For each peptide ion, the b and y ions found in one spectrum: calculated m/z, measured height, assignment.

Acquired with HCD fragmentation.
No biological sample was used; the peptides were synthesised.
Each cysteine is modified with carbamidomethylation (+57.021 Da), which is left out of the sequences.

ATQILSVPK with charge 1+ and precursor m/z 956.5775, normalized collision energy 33
147.113	6	y1
173.092	3	b2
244.166	64	y2
301.151	85	b3
343.234	12	y3
414.235	100	b4
430.266	20	y4
527.319	32	b5
543.350	15	y5
614.351	25	b6
656.434	5	y6
713.419	8	b7
784.493	2	y7

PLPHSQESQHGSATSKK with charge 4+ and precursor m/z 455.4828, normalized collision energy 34
147.113	85	y1
211.144	77	b2
223.132	37	b4++
266.648	7	b5++
275.208	17	y2
330.677	6	b6++
362.240	17	y3
381.184	6	b10+++
395.198	5	b7++
400.191	8	b11+++
408.222	34	y8++
429.202	5	b12+++
438.714	13	b8++
445.256	15	b4
463.287	16	y4
502.743	8	b9++
504.578	53	y14+++
515.767	12	y10++
532.288	10	b5
534.325	20	y5
536.929	83	y15+++
571.273	27	b10++
574.624	11	y16+++
580.289	19	y11++
621.357	31	y6
643.300	4	b12++
644.318	8	y12++
678.378	100	y7
678.818	33	b13++
687.834	81	y13++
756.363	32	y14++
789.389	8	b7
815.437	33	y8
876.421	5	b8
1030.528	6	y10
1159.570	5	y11

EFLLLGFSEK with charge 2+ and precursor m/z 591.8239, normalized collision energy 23
147.113	6	y1
277.118	23	b2
363.187	8	y3
390.202	20	b3
397.226	4	y7++
453.768	5	y8++
503.286	12	b4
510.256	5	y4
527.303	4	y9++
567.277	100	y5
616.370	7	b5
680.361	70	y6
793.445	40	y7
906.529	26	y8

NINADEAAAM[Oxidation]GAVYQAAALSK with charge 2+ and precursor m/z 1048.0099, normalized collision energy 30
147.113	12	y1
228.134	100	b2
234.145	54	y2
342.177	63	b3
347.229	49	y3
413.214	47	b4
418.266	66	y4
489.303	53	y5
528.241	21	b5
560.340	55	y6
613.316	3	y12++
657.284	21	b6
688.399	41	y7
728.321	36	b7
799.358	28	b8
851.462	87	y8
870.395	18	b9
950.531	39	y9
1017.431	12	b10
1021.568	21	y10
1078.589	96	y11
1145.489	9	b12
1225.625	61	y12
1244.558	6	b13
1296.662	93	y13
1367.699	76	y14
1438.736	42	y15
1567.778	15	y16
1682.805	19	y17
1753.843	11	y18

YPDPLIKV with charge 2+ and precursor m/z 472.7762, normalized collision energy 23
118.086	6	y1
246.181	20	y2
261.123	14	b2
285.205	2	y5++
342.718	5	y6++
359.265	4	y3
376.150	23	b3
391.245	100	y7++
414.237	2	b7++
472.349	3	y4
569.402	42	y5
586.287	7	b5
684.429	31	y6
699.371	37	b6
781.482	46	y7
827.466	8	b7

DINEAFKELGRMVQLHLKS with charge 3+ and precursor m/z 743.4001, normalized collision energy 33
106.050	5	y1
229.118	50	b2
234.145	63	y2
343.161	29	b3
347.229	24	y3
472.204	22	b4
484.288	17	y4
543.241	10	b5
584.835	12	y10++
597.372	7	y5
637.330	7	b11++
641.377	14	y11++
705.898	22	y12++
752.385	7	b13++
769.945	23	y13++
816.414	30	b14++
843.480	47	y14++
872.956	32	b15++
878.998	69	y15++
941.486	68	b16++
943.519	32	y16++
955.539	8	y8
998.028	29	b17++
1000.541	100	y17++

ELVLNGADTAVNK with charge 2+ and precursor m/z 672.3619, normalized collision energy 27
147.113	4	y1
243.134	100	b2
261.156	27	y2
342.202	65	b3
360.224	11	y3
388.201	1	y8++
431.261	8	y4
445.222	4	y9++
455.286	9	b4
501.764	8	y10++
532.309	13	y5
551.299	12	y11++
569.329	4	b5
607.841	1	y12++
626.351	1	b6
647.336	19	y6
697.388	1	b7
718.373	12	y7
775.394	65	y8
812.415	1	b8
889.437	89	y9
913.463	1	b9
984.500	3	b10
1002.521	69	y10
1083.568	2	b11
1101.590	22	y11
1214.674	1	y12

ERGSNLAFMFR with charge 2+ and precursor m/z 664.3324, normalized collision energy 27
175.119	18	y1
286.151	9	b2
322.187	4	y2
343.172	1	b3
364.688	1	b7++
430.204	1	b4
438.222	2	b8++
453.228	5	y3
503.742	1	b9++
544.247	2	b5
599.811	100	y10++
657.331	5	b6
671.333	11	y5
728.369	8	b7
784.417	5	y6
875.437	11	b8
898.460	3	y7
985.492	2	y8
1006.477	10	b9
1042.514	20	y9
1153.546	10	b10

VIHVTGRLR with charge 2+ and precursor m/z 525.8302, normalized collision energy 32
175.119	63	y1
213.160	3	b2
288.203	2	y2
350.219	36	b3
351.224	7	y6++
419.754	100	y7++
449.287	6	b4
476.296	17	y8++
501.326	6	y4
602.373	24	y5
701.442	23	y6
763.457	6	b7
838.501	11	y7

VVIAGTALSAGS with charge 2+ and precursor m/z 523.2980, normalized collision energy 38
106.050	90	y1
163.071	68	y2
199.144	100	b2
234.108	4	y3
312.228	22	b3
321.140	6	y4
383.265	13	b4
541.334	7	b6
612.372	19	b7

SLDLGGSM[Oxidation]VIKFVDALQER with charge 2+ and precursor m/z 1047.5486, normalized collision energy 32
175.119	26	y1
201.123	27	b2
316.150	65	b3
432.220	9	y3
543.277	6	b6
545.304	11	y4
616.341	79	y5
630.309	12	b7
731.368	37	y6
776.414	11	y13++
804.924	11	y14++
830.437	36	y7
833.435	19	y15++
889.977	26	y16++
947.491	11	y17++
977.505	84	y8
1105.600	100	y9
1218.684	66	y10
1317.753	31	y11
1665.863	8	y15

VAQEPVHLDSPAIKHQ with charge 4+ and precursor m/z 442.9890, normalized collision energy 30
147.076	40	y1
171.113	53	b2
263.161	6	y4++
284.135	100	y2
298.679	1	y5++
299.171	6	b3
347.206	55	y6++
382.540	9	y10+++
390.722	29	y7++
412.230	40	y3
415.563	2	y11+++
428.214	4	b4
447.914	22	y12+++
490.928	2	y13+++
495.256	1	b9++
504.777	10	y9++
525.314	33	y4
533.614	5	y14+++
538.772	3	b10++
557.293	7	y15+++
573.307	60	y10++
596.352	32	y5
622.841	8	y11++
624.335	1	b6
671.367	77	y12++
693.404	35	y6
735.889	32	y13++
780.436	21	y7
799.918	2	y14++
895.463	21	y8
1008.547	12	y9
1145.606	4	y10